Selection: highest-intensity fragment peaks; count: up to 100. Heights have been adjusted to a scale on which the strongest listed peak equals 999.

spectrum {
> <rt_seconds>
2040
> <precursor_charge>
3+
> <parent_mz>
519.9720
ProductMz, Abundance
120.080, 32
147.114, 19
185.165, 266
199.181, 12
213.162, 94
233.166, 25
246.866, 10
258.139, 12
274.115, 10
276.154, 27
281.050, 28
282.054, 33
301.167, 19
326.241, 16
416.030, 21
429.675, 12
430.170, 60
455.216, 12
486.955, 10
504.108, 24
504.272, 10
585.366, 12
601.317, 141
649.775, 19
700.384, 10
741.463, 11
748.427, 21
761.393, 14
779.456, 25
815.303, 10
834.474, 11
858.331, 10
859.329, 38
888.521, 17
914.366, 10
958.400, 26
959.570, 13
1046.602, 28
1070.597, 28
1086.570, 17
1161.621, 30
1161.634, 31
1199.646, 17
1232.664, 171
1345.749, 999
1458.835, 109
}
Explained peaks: y1 at 147.114; y2 at 276.154; y5 at 585.366; y6 at 741.463; y7 at 888.521; y8 at 959.570; y9 at 1046.602; y10 at 1161.621; y11 at 1232.664; y12 at 1345.749; y13 at 1458.835; b2 at 213.162; b3 at 326.241; b10 at 1070.597; a2 at 185.165; precursor²⁺ at 779.456; imm(F) at 120.080
Candidate: VLLADSAFRPLVEK (0.99)
Formula: C72H120N18O20
Theoretical neutral mass: 1556.8926 Da
Cleavages seen: 12 of 13
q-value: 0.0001
Taxon: Actinidia chinensis
Observed mass: 1556.894 Da
Order not fixed by the main ion series: L11-V12

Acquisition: Material from Actinidia chinensis was analysed. EVs pelleted by ultracentrifugation (100000 g) from germination medium, lysed in RIPA, S-trap trypsin digestion, RP-HPLC (C18 microflow) on TripleTOF 6600+, data-dependent acquisition (Top 30). Sample conditions: material: extracellular vesicles from pollen; treatment: germinated pollen; medium: germination medium (10% sucrose, boric acid, calcium nitrate). The protease used was trypsin. Run on TripleTOF 6600.